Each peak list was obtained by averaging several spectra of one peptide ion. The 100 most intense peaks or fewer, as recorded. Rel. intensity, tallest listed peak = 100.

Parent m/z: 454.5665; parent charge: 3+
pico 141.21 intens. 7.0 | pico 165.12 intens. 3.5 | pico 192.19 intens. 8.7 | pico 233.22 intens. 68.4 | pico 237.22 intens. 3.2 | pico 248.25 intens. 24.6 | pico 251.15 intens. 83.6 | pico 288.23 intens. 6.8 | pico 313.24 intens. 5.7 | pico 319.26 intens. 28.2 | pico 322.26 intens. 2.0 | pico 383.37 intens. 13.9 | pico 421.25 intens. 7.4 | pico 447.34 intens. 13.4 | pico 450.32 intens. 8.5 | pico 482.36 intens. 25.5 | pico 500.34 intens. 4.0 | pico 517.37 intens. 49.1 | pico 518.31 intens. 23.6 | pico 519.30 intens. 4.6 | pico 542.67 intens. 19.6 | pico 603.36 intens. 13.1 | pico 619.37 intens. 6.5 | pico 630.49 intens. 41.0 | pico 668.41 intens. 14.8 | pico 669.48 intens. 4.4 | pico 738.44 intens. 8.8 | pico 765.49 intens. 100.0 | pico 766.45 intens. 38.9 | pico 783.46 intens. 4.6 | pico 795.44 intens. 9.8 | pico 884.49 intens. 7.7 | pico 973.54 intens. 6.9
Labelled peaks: y2 +TK (248.25); y3 +A (319.26); y4 +Y (482.36); y6 +AD (668.41); y9 +AHP (973.54); y8-H2O (884.49); a2 (233.22); y7++ or b7++ (383.37); y10-H2O++ or y10-NH3++ (542.67); y7 or b7 (765.49); y6 M+1 (669.48)
Call: FLQAHPADYATK
Conf.: confident, 99%
Molecular formula: C63H92N16O18
Calculated mass: 1360.6776 Da
Bond coverage: 5 of 11

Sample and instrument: Organism(s): Zea mays. Spectra were acquired by HCD fragmentation. Fragment masses are of low resolution, good to about 0.5 m/z.